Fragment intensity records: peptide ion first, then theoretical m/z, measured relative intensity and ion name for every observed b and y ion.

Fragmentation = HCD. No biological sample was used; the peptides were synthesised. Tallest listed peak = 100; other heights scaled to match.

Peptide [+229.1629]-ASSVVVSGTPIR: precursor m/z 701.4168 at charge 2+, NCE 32
175.119, 76% y1; 301.207, 75% b1; 385.256, 24% y3; 388.239, 33% b2;
475.271, 38% b3; 486.303, 7% y4; 543.325, 14% y5; 574.340, 58% b4;
630.357, 32% y6; 673.408, 84% b5; 729.425, 36% y7; 772.477, 57% b6;
828.494, 47% y8; 859.509, 29% b7; 916.530, 22% b8; 927.562, 26% y9;
1014.594, 36% y10; 1017.578, 95% b9; 1101.626, 100% y11; 1227.715, 32% b11

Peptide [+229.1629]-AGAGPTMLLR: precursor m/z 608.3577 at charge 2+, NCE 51
175.119, 84% y1; 288.203, 7% y2; 301.207, 30% b1; 358.229, 33% b2;
429.266, 46% b3; 486.287, 100% b4; 532.328, 5% y4; 583.340, 8% b5;
633.375, 1% y5; 684.388, 43% b6; 730.428, 2% y6; 815.428, 6% b7;
915.508, 2% y9

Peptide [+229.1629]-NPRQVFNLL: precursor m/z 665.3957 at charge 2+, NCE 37
132.102, 4% y1; 245.186, 11% y2; 344.213, 32% b1; 363.216, 10% b4^2;
412.751, 10% b5^2; 441.266, 1% b2; 486.285, 17% b6^2; 543.306, 100% b7^2;
597.367, 4% b3; 599.848, 24% b8^2; 725.426, 1% b4; 824.494, 2% b5;
971.562, 3% b6; 986.578, 13% y8; 1085.605, 9% b7

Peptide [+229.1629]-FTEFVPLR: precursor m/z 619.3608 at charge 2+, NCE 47
175.119, 54% y1; 288.203, 3% y2; 377.239, 35% b1; 385.256, 25% y3;
478.286, 22% b2; 484.324, 6% y4; 607.329, 100% b3; 631.393, 17% y5;
754.397, 55% b4; 760.435, 5% y6; 853.466, 11% b5; 861.483, 9% y7